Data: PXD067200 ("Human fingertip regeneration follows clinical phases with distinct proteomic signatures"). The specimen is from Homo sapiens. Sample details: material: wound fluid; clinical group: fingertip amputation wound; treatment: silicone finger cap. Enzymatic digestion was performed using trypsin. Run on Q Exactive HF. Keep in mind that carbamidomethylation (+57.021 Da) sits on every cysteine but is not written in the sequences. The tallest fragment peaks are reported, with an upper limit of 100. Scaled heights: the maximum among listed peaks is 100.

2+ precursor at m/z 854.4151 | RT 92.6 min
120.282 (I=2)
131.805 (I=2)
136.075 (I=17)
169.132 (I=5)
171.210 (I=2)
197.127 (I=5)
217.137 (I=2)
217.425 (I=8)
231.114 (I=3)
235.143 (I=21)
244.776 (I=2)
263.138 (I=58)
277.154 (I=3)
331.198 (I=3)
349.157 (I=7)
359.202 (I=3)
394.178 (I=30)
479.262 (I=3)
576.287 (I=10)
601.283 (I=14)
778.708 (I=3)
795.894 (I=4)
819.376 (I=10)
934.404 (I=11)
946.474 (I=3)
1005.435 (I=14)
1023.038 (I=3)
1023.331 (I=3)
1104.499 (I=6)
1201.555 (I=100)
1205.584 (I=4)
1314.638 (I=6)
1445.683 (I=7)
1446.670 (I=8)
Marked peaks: y4 (576.29), y6 (819.38), y7 (934.40), y8 (1005.44), y9 (1104.50), y10 (1201.56), y10^2 (601.28), y11 (1314.64), y12 (1445.68), b2 (263.14), b3 (394.18), a2 (235.14), int PV-CO (169.13), int PV (197.13), int VM (231.11), immonium Y (136.08)
Match: YVMLPVADQDQCIR 99%
Share of listed intensity explained: 83%; Bond coverage: 8 of 13; Protein match: Haptoglobin (HP, P00738); Species: Homo sapiens; Order not fixed by the main ion series: Y1-V2, Q9-D10, Q11-R14